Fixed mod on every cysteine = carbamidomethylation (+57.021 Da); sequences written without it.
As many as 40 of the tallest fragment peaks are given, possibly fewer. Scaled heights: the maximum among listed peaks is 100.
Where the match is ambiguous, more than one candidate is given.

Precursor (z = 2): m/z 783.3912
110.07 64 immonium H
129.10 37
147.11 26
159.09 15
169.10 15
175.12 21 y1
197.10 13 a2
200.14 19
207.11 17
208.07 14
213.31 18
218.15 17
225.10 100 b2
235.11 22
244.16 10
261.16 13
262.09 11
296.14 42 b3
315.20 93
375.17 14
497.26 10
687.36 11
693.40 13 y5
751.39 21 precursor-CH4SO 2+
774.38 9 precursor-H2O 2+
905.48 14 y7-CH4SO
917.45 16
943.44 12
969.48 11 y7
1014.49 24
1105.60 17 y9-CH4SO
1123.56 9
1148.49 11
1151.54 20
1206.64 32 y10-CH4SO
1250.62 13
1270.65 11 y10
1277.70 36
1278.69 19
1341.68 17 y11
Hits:
1. SHATSLM[+15.9949]EYINKR | good
Modifications: oxidation on M7 | Mass error: +0.7 ppm | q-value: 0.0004 | Species: Dreissena polymorpha | Precursor neutral mass: 1564.768 Da | Order not shown by the fragments: S1-H2, T4-L6, M7-E8, Y9-K12

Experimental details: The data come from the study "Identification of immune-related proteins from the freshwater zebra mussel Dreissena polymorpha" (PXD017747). Sample source (organism): Dreissena polymorpha. Proteins were cut into peptides with trypsin. The mass spectrometer was Q Exactive HF.